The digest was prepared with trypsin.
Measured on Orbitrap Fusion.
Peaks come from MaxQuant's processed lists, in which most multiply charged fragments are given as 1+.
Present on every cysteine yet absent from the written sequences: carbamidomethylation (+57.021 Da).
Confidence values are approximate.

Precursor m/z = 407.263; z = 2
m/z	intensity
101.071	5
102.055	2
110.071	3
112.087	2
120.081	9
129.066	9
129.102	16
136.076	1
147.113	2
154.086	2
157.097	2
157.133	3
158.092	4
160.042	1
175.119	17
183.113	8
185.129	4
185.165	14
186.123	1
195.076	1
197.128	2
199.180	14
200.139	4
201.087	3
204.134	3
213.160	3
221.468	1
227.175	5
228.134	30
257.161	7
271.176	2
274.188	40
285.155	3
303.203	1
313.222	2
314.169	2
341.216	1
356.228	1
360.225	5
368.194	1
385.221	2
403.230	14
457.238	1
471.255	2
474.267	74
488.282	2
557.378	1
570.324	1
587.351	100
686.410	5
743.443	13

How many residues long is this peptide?
8 residues in total.

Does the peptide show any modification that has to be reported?
No, there is none to report.

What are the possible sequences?
LLVQGVGK
Confidence: near certain

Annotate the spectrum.
587.351 y6, 129.102 y1-H2O, 199.180 a2, 360.225 y4, 101.071 imm Q, 227.175 b2, 204.134 y2, 285.155 int. VQG, 471.255 y5-NH3, 488.282 y5, 147.113 y1, 570.324 y6-NH3, 303.203 y3, 341.216 int. LVQ, 186.123 y2-H2O

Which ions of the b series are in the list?
b2.